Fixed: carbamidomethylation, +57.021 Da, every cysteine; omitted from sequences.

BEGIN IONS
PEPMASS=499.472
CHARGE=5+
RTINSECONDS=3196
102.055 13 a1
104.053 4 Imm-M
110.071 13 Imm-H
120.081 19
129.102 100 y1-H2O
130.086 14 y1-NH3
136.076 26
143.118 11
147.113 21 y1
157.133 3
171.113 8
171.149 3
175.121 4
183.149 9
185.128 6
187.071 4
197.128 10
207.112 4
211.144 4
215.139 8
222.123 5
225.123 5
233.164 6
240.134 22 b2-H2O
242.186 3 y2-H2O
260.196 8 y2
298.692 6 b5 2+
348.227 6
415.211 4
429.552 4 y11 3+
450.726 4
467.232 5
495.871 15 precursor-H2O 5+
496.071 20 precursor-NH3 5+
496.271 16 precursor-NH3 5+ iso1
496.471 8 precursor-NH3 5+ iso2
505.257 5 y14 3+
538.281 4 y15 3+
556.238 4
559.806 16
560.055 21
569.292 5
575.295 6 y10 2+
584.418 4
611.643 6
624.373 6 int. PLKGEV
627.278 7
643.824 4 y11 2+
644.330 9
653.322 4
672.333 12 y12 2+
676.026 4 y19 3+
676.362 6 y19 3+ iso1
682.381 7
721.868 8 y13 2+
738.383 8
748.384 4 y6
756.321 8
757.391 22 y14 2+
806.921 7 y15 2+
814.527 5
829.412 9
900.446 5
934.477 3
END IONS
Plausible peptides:
- EKPLKGEVVAVGHGTKDEEMVLK - near certain, 99%
Modified residues: none; Chemical formula: C109H185N29O35S; Monoisotopic mass: 2492.3309 Da; Matched intensity: 57%; Cleavages seen: 11 of 22; Measured neutral mass: 2492.324 Da; Order taken from the database: E1-L4, G6-V8, G14-D17, E18-V21
Probable second peptide in the scan: VAM[Oxidation]LSFSTK, 2+, precursor 500.26. Ions: 171.113 [b2]; 569.292 [y5]; 682.381 [y6]; 829.412 [y7]; 900.446 [y8]

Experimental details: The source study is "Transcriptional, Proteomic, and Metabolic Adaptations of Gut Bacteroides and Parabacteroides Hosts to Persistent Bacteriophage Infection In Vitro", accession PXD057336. The enzyme used for digestion was trypsin. The spectra come from Orbitrap Exploris 480, and fragmentation was by HCD.